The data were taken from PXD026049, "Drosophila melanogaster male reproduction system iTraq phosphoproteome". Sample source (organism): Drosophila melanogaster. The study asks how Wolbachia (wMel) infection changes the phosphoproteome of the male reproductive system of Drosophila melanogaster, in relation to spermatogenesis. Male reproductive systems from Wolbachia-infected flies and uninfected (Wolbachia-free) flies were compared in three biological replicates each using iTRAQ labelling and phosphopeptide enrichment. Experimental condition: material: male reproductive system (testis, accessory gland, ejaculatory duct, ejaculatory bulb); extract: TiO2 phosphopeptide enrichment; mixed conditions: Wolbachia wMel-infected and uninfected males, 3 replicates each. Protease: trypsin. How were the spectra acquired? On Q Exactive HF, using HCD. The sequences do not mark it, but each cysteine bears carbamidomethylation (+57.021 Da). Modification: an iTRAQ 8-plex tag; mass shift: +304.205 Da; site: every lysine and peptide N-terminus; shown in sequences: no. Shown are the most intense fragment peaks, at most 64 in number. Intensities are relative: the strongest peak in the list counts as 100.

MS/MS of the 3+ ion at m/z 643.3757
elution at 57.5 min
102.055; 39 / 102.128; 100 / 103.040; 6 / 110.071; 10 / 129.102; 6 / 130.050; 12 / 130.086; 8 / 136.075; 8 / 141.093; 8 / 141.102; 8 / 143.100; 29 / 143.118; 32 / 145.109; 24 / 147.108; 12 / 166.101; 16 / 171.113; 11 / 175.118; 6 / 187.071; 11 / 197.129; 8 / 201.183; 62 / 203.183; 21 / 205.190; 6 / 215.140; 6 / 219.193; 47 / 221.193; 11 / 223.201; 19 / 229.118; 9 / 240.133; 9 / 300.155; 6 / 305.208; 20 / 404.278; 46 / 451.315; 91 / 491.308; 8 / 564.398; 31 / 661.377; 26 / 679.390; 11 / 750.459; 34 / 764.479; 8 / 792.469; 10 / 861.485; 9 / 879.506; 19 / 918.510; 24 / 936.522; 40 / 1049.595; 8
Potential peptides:
* VSSTLSGLEGELK | almost certain
PTMs: only the fixed ones | Calculated mass: 1927.1087 Da | Backbone bonds with an ion: 10 of 12 | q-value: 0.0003 | From protein: Arginine kinase 1 (Argk1, P48610) | Organism: Drosophila melanogaster | Residues whose order the peaks leave open: S3-T4, G10-E11
Fragment annotation: 451.315 is y1, 564.398 is y2, 750.459 is y4, 404.278 is b1, 491.308 is b2, 679.390 is b4, 792.469 is b5, 879.506 is b6, 936.522 is b7, 1049.595 is b8, 661.377 is b4-H2O, 861.485 is b6-H2O, 918.510 is b7-H2O, 764.479 is a5, 300.155 is int GLE, 102.055 is imm(E), 305.208 is cleaved tag